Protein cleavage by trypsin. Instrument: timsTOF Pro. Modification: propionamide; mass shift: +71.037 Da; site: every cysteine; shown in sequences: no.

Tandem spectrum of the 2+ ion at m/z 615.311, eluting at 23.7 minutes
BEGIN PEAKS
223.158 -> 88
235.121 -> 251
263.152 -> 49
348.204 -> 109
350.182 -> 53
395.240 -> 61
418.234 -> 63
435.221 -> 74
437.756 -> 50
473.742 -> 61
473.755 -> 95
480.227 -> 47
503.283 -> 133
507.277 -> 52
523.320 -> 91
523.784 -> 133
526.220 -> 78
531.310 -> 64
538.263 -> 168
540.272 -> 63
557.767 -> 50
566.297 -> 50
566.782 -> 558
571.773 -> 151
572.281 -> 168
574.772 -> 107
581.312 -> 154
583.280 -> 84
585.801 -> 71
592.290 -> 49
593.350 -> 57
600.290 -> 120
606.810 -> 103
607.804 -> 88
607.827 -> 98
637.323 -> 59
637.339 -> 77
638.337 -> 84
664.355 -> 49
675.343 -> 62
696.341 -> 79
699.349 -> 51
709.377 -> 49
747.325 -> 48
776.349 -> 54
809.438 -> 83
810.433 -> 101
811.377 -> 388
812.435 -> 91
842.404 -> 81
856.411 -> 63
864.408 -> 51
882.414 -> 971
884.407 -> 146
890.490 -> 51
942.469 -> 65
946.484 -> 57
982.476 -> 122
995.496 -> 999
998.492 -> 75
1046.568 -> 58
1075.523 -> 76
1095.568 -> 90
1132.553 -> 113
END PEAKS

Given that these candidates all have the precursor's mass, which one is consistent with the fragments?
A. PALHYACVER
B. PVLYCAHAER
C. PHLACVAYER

Option C, PHLACVAYER. For the b and y ions, the match counts are 3 for A, 2 for B and 9 for C.

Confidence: secure, 99%
Assigned peaks:
235.121  b(2)
348.204  b(3)
538.263  y(4)
566.782  y(9)++
637.323  y(5)
811.377  y(6)
864.408  y(7)-H2O
882.414  y(7)
995.496  y(8)
1132.553  y(9)